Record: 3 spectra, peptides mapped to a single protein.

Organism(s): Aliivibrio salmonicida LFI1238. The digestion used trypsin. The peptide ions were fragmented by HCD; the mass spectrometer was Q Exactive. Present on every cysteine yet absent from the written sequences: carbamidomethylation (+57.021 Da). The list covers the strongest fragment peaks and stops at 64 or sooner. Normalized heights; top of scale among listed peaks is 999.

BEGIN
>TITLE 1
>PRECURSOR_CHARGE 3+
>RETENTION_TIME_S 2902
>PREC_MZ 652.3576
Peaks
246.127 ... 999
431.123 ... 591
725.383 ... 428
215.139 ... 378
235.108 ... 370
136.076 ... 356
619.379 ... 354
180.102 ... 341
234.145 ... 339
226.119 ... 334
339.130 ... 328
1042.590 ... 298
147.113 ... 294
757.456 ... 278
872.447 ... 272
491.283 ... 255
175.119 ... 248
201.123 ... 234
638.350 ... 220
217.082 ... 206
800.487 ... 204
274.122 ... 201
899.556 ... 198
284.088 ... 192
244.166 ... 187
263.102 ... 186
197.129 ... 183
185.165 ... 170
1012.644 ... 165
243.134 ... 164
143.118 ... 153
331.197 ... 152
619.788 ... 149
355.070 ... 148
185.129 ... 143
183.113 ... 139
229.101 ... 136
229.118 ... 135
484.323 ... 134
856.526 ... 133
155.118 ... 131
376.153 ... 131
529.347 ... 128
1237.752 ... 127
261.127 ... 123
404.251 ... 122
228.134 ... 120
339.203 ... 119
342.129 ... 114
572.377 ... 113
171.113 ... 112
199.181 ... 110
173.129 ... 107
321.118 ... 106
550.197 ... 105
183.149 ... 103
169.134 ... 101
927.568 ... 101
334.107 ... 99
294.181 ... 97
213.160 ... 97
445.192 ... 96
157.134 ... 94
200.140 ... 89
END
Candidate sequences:
1. CLTDLDPQLVLDKISPK	99%
Explained peaks: a2 246.127, y11^2 619.379, y1 147.113, y7 800.487, b2 274.122, y8 899.556, y2 244.166, y9 1012.644, y3 331.197, y11 1237.752, internal PQL 339.203, y5 572.377, internal TDLD 445.192

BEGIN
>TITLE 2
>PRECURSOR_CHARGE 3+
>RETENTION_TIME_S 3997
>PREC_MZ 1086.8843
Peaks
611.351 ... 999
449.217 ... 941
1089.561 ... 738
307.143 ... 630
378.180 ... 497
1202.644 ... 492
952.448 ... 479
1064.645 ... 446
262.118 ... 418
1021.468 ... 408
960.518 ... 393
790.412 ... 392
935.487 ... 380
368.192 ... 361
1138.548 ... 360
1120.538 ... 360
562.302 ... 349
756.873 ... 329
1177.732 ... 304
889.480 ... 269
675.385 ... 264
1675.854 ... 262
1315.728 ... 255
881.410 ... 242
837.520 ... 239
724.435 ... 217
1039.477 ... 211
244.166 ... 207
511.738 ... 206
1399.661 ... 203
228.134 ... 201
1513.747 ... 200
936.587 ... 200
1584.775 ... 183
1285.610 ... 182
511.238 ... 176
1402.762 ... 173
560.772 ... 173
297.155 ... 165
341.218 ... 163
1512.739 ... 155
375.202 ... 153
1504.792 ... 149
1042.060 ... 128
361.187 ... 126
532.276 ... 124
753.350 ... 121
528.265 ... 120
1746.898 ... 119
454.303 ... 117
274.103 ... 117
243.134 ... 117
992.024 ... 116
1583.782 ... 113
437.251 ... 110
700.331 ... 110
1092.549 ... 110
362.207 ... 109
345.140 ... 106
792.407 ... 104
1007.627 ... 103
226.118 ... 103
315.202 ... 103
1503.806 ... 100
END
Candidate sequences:
1. SLVHSDNQASVFNLAGDTSLIEAVDLLAACK	99%
Explained peaks: y4 449.217, y10 1089.561, y2 307.143, y3 378.180, y11 1202.644, b9 952.448, internal FN 262.118, b10-H2O 1021.468, y9 960.518, y7 790.412, b11 1138.548, b11-H2O 1120.538, y5 562.302, b14^2 756.873, y8 889.480, y6 675.385, y16 1675.854, y12 1315.728, b8 881.410, b10 1039.477, b10-H2O^2 isotope 511.738, b13 1399.661, internal NL 228.134, b14 isotope 1513.747, b15 isotope 1584.775, b12 1285.610, b10-H2O^2 511.238, y13 1402.762, b11-H2O^2 560.772, b14 1512.739, internal FNL 375.202, internal VFN 361.187, b7 753.350, y17 1746.898, internal GDT 274.103, internal IE 243.134, b15 1583.782, b4 437.251, b13^2 700.331, internal AGDT 345.140, y14 1503.806

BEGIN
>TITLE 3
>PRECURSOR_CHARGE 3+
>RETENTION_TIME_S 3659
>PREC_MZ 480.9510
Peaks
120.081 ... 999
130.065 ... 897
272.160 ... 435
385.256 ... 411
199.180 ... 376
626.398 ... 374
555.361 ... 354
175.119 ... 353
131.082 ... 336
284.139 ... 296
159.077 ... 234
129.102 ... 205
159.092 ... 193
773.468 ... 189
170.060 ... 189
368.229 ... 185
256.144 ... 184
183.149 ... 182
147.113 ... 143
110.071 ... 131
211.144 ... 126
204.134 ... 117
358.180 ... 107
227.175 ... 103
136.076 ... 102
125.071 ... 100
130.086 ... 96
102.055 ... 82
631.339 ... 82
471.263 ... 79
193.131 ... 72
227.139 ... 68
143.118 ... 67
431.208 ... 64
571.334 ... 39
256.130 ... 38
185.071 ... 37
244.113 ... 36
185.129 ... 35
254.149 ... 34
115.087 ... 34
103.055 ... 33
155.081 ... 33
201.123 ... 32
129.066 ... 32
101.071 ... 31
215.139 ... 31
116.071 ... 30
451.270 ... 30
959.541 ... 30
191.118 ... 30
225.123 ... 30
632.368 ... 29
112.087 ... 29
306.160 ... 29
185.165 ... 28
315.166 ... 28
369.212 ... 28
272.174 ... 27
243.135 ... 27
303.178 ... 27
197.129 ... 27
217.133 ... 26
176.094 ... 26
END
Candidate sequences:
1. SALIPWFAGIPIR	99%
Explained peaks: immonium F 120.081, b3 272.160, y3 385.256, internal LI-CO 199.180, y6 626.398, y5 555.361, y1 175.119, a2 131.082, internal PW 284.139, b2 159.077, immonium W 159.092, y7 773.468, y3-NH3 368.229, internal PW-CO 256.144, internal IP-CO 183.149, internal IP 211.144, internal LI 227.175, y3^2 193.131, internal PWF 431.208, internal AL 185.129, b3-H2O 254.149, internal AG 129.066, internal AG-CO 101.071, y8 959.541, immonium R-NH3 112.087

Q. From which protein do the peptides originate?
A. lipopolysaccharide heptosyltransferase II (rfaF, B6EPB8).

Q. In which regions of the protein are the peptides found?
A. SALIPWFAGIPIR (93-105), SLVHSDNQASVFNLAGDTSLIEAVDLLAACK (234-264), CLTDLDPQLVLDKISPK (327-343).

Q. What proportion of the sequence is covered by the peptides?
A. They account for 61 of the protein's 356 residues (17%).